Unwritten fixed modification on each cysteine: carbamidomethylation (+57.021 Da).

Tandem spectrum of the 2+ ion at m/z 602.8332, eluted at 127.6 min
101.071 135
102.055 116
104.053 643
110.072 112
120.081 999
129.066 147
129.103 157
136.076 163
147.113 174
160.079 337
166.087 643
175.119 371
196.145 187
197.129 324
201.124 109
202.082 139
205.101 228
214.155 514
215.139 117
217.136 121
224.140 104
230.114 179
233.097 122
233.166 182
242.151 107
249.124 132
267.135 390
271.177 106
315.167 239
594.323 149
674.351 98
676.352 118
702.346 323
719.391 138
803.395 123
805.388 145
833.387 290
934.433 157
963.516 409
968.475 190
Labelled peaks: 147.113 y1 +K | 719.391 y7 | 963.516 y9 +PF | 242.151 b2 +QI | 129.103 y1-H2O | 224.140 b2-H2O | 101.071 a1 | 214.155 a2 | 594.323 precursor-NH3++ | 120.081 Imm-F
Proposed peptide: QIPFTVLSGDK
Reliability: 0.90
Chemical formula: C55H89N13O17
Precursor mass error: +1.6 ppm
Share of listed intensity explained: 31%
Backbone bonds with an ion: 3 of 10
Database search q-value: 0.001
Taxon: Gallus gallus
Residues the ladder does not order: Q1-I2, P3-F4, T5-D10

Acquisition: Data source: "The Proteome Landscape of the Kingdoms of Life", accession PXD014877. Experimental condition: organism: Gallus gallus; fraction: high-pH fraction 7. Proteins were subjected to digestion with trypsin. Fragmentation was carried out by HCD, with Q Exactive as the instrument.